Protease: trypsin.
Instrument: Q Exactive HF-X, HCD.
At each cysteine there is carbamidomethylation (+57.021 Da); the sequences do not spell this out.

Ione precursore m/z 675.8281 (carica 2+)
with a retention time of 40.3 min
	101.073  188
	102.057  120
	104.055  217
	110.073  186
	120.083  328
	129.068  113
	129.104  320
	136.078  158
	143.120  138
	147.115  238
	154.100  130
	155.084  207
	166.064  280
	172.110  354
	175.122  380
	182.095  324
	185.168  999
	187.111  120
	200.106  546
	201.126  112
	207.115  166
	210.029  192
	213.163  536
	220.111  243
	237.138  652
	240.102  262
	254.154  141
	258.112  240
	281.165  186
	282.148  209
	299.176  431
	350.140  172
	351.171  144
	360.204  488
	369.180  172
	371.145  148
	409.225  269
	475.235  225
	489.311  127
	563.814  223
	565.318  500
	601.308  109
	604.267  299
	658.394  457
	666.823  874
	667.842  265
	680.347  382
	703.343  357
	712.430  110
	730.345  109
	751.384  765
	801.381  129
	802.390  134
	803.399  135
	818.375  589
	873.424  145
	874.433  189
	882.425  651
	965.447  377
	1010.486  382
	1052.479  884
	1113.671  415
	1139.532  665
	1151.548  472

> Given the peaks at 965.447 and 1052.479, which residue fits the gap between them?
Subtraction gives 87.032, which matches the residue mass of serine (S) (87.032).

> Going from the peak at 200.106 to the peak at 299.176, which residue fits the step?
The separation is 99.070, consistent with valine (V) at residue mass 99.068.

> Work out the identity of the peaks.
175.122: y1 +R
360.204: y3 +GQ
475.235: y4 +D
703.343: y6 +VE
818.375: y7 +D
965.447: y8 +F
1052.479: y9 +S
1151.548: y10 +V
200.106: b2 +QA
299.176: b3 +V
182.095: b2-H2O
281.165: b3-H2O
282.148: b3-NH3
369.180: b4-NH3
730.345: b7-NH3
101.073: a1
172.110: a2
666.823: precursor-H2O^2+
350.140: internal-SFD
102.057: imm E
120.083: imm F

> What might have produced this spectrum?
  QAVSFDVEDGQR (prob. 99%)

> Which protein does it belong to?
Cold-shock protein (cspC, A0A1D2KNC0, Brochothrix thermosphacta), residues 45 to 56.

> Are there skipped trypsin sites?
The peptide contains none.